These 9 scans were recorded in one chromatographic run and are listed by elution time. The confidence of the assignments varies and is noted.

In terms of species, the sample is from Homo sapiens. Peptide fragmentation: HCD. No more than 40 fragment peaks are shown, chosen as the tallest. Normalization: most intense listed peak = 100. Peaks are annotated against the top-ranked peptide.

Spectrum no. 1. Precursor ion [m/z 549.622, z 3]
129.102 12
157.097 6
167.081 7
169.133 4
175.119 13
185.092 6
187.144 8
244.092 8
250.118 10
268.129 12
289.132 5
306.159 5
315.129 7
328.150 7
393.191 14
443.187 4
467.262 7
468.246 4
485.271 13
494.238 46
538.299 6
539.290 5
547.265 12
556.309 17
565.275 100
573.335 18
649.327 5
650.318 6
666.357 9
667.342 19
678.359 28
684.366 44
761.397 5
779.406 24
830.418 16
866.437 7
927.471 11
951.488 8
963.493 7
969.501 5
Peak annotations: {"175.12": "y1", "306.16": "y2", "393.19": "y3", "494.24": "y4", "565.28": "y5", "678.36": "y6", "779.41": "y7", "866.44": "y8", "963.49": "y9", "485.27": "b4", "556.31": "b5", "684.37": "b6", "969.50": "b9", "289.13": "y2-NH3", "547.27": "y5-H2O", "761.40": "y7-H2O", "467.26": "b4-H2O", "468.25": "b4-NH3", "538.30": "b5-H2O", "666.36": "b6-H2O", "667.34": "b6-NH3", "951.49": "b9-H2O", "157.10": "internal PS-CO", "167.08": "internal PS-H2O", "185.09": "internal PS", "244.09": "internal NE", "315.13": "internal NEA", "443.19": "internal NEAQ"}
Suggested sequence: KLNEAQPSTIATSMR
Confidence: 99%
Explained intensity: 79% | Cleavages seen: 11 of 14 | Order not shown by the fragments: K1-E4

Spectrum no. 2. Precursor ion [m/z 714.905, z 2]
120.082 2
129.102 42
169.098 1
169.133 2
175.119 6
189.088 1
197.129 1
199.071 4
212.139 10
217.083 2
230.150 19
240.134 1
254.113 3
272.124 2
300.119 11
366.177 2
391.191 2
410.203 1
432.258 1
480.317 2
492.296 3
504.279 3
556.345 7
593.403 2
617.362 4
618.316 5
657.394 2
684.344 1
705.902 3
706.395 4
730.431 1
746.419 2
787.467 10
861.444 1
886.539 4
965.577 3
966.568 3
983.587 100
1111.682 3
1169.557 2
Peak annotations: {"175.12": "y1", "391.19": "y3", "504.28": "y4", "617.36": "y5", "787.47": "y7", "886.54": "y8", "983.59": "y9", "492.30": "y9++", "1111.68": "y10", "556.35": "y10++", "657.39": "y12++", "217.08": "b2", "965.58": "y9-H2O", "966.57": "y9-NH3", "199.07": "b2-H2O", "300.12": "b3-H2O", "189.09": "a2", "705.90": "p-H2O++", "706.40": "p-NH3++", "169.13": "internal PV-CO", "197.13": "internal PV", "212.14": "internal TK-H2O", "230.15": "internal TK", "480.32": "internal PVGLL", "593.40": "internal PVGLLL"}
Suggested sequence: DTTKPVGLLLSER
Confidence: 99%
Explained intensity: 76% | Cleavages seen: 10 of 12 | Order not shown by the fragments: G7-L8, S11-E12

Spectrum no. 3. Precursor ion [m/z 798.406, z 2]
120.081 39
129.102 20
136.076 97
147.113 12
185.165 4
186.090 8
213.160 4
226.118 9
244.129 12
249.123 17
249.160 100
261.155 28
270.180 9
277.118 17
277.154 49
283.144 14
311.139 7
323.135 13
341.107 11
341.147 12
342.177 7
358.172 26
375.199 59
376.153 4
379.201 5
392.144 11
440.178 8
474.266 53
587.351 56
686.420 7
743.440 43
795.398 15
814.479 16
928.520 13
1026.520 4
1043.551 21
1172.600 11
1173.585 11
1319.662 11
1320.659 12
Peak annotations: {"147.11": "y1", "261.16": "y2", "375.20": "y3", "474.27": "y4", "587.35": "y5", "686.42": "y6", "743.44": "y7", "814.48": "y8", "928.52": "y9", "1043.55": "y10", "1172.60": "y11", "1319.66": "y12", "277.15": "b2", "129.10": "y1-H2O", "244.13": "y2-NH3", "358.17": "y3-NH3", "1026.52": "y10-NH3", "249.16": "a2", "185.17": "internal VI-CO", "213.16": "internal VI", "249.12": "internal FE-CO", "270.18": "internal GVI", "277.12": "internal FE", "283.14": "internal YF-CO", "311.14": "internal YF", "342.18": "internal NAGV", "392.14": "internal FED", "440.18": "internal YFE", "120.08": "Imm-F", "136.08": "Imm-Y", "1320.66": "y12 13C"}
Suggested sequence: LYFEDNAGVIVNNK
Confidence: 99%
Explained intensity: 90% | Cleavages seen: 12 of 13 | Order not shown by the fragments: L1-Y2

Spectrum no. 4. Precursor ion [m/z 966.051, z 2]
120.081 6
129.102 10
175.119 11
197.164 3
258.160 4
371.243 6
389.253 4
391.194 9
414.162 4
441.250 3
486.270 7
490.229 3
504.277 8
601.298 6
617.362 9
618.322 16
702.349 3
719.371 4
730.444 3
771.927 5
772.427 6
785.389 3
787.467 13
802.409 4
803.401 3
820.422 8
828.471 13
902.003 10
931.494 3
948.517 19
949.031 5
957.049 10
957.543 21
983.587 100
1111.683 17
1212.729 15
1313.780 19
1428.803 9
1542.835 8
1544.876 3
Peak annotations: {"175.12": "y1", "391.19": "y3", "504.28": "y4", "617.36": "y5", "730.44": "y6", "787.47": "y7", "983.59": "y9", "1111.68": "y10", "1212.73": "y11", "1313.78": "y12", "1428.80": "y13", "1542.84": "y14", "771.93": "y14++", "828.47": "y15++", "902.00": "y16++", "389.25": "b3", "618.32": "b5", "719.37": "b6", "820.42": "b7", "948.52": "b8", "258.16": "b2-H2O", "371.24": "b3-H2O", "486.27": "b4-NH3", "601.30": "b5-NH3", "702.35": "b6-NH3", "802.41": "b7-H2O", "931.49": "b8-NH3", "957.05": "p-H2O++", "957.54": "p-NH3++", "490.23": "internal FLND", "120.08": "Imm-F", "772.43": "y14++ 13C"}
Suggested sequence: KFLNDTTKPVGLLLSER
Confidence: 99%
Explained intensity: 92% | Cleavages seen: 14 of 16 | Order not shown by the fragments: P9-V10, S15-E16

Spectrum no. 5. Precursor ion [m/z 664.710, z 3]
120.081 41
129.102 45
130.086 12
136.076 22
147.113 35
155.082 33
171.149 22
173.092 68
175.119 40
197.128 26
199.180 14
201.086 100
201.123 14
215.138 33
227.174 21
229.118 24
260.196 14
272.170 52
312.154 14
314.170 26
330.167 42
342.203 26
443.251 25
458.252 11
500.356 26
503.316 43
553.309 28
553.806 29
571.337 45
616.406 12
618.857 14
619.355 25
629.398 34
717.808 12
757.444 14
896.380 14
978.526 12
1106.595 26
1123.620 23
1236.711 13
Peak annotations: {"147.11": "y1", "260.20": "y2", "503.32": "y5", "616.41": "y6", "1123.62": "y10", "1236.71": "y11", "618.86": "y11++", "201.09": "b2", "314.17": "b3", "129.10": "y1-H2O", "130.09": "y1-NH3", "215.14": "y4-NH3++", "978.53": "y9-NH3", "1106.60": "y10-NH3", "553.31": "y10-H2O++", "553.81": "y10-NH3++", "173.09": "a2", "199.18": "internal LL-CO", "201.12": "internal DL-CO", "227.17": "internal LL", "229.12": "internal DL", "312.15": "internal LTD-H2O", "330.17": "internal LTD", "342.20": "internal DLL", "443.25": "internal LTDL"}
Suggested sequence: AELTDLLIQQNHIGSVIK
Confidence: 90%
Explained intensity: 63% | Cleavages seen: 8 of 17 | Order not shown by the fragments: A1-E2, T4-L7, Q9-H12, G14-V16

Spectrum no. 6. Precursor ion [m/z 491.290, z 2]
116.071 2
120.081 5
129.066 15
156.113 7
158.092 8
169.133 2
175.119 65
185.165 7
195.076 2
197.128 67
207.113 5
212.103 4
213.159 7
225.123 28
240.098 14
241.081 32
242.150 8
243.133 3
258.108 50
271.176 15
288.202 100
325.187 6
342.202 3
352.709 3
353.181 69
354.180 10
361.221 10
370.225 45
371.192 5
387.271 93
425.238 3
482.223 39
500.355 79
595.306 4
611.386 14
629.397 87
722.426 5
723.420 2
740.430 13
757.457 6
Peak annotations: {"175.12": "y1", "288.20": "y2", "387.27": "y3", "500.36": "y4", "629.40": "y5", "757.46": "y6", "225.12": "b2", "353.18": "b3", "482.22": "b4", "595.31": "b5", "158.09": "y1-NH3", "271.18": "y2-NH3", "611.39": "y5-H2O", "740.43": "y6-NH3", "370.23": "y6-H2O++", "207.11": "b2-H2O", "197.13": "a2", "325.19": "a3", "185.17": "internal LV-CO", "213.16": "internal LV", "240.10": "internal QE-H2O", "242.15": "internal IQ", "243.13": "internal EL", "258.11": "internal QE", "342.20": "internal ELV", "371.19": "internal IQE"}
Suggested sequence: (pyro)-QIQELVLR
Confidence: 99%
Explained intensity: 89% | Cleavages seen: 6 of 7 | Order not shown by the fragments: Q1-I2

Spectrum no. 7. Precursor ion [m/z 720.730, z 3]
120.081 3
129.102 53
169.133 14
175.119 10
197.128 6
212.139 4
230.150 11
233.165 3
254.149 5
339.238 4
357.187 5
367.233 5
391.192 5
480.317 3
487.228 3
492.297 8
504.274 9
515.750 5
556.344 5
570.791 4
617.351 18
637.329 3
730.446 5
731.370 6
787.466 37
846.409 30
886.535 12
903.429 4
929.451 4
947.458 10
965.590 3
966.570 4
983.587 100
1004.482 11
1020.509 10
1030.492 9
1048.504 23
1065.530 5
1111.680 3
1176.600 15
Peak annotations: {"175.12": "y1", "391.19": "y3", "730.45": "y6", "787.47": "y7", "886.54": "y8", "983.59": "y9", "492.30": "y9++", "1111.68": "y10", "556.34": "y10++", "169.13": "internal PV-CO", "197.13": "internal PV", "212.14": "internal TK-H2O", "230.15": "internal TK", "254.15": "internal PVG", "367.23": "internal PVGL", "480.32": "internal PVGLL", "120.08": "Imm-F"}
Suggested sequence: LDKFLN(deam)DTTKPVGLLLSER
Confidence: 80%
Not ruled out: LDKFLNDTTKPVGLLLSER picked at isotope +1 [5%]
Deamidation and a 13C precursor both add about 1 Da.

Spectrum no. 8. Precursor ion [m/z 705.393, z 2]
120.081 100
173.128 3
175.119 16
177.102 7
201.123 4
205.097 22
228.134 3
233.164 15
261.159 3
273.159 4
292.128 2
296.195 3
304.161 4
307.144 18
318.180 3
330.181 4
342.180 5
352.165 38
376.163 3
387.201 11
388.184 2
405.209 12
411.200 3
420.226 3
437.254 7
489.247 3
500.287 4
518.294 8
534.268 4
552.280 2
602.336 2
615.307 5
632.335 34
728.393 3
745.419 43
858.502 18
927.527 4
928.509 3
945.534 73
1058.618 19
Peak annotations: {"175.12": "y1", "304.16": "y2", "405.21": "y3", "518.29": "y4", "632.34": "y5", "745.42": "y6", "858.50": "y7", "945.53": "y8", "1058.62": "y9", "205.10": "b2", "352.17": "b3", "552.28": "b5", "387.20": "y3-H2O", "388.18": "y3-NH3", "500.29": "y4-H2O", "615.31": "y5-NH3", "728.39": "y6-NH3", "927.53": "y8-H2O", "928.51": "y8-NH3", "534.27": "b5-H2O", "177.10": "a2", "173.13": "internal IS-CO", "201.12": "internal IS", "228.13": "internal LN", "233.16": "internal FI-CO", "261.16": "internal FI", "318.18": "internal GFI", "120.08": "Imm-F"}
Suggested sequence: FGFISLLNLTER
Confidence: 99%
Explained intensity: 89% | Cleavages seen: 10 of 11 | Order not shown by the fragments: F1-G2

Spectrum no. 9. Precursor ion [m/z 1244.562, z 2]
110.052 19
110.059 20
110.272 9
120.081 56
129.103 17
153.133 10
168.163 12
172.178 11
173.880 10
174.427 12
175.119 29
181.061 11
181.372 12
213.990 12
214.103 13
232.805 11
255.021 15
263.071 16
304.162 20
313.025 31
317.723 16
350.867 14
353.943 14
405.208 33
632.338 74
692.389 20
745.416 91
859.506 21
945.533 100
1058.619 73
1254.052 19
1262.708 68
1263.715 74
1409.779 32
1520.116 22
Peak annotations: {"175.12": "y1", "304.16": "y2", "405.21": "y3", "632.34": "y5", "745.42": "y6", "945.53": "y8", "1058.62": "y9", "1262.71": "y11", "1409.78": "y12", "263.07": "internal DM(ox)", "120.08": "Imm-F", "1263.72": "y11 13C"}
Suggested sequence: NDDM(ox)DEDEVFGFISLLNLTER
Confidence: 90%
Explained intensity: 66% | Cleavages seen: 9 of 20 | Order not shown by the fragments: N1-V9, G11-F12, S14-L15, N17-L18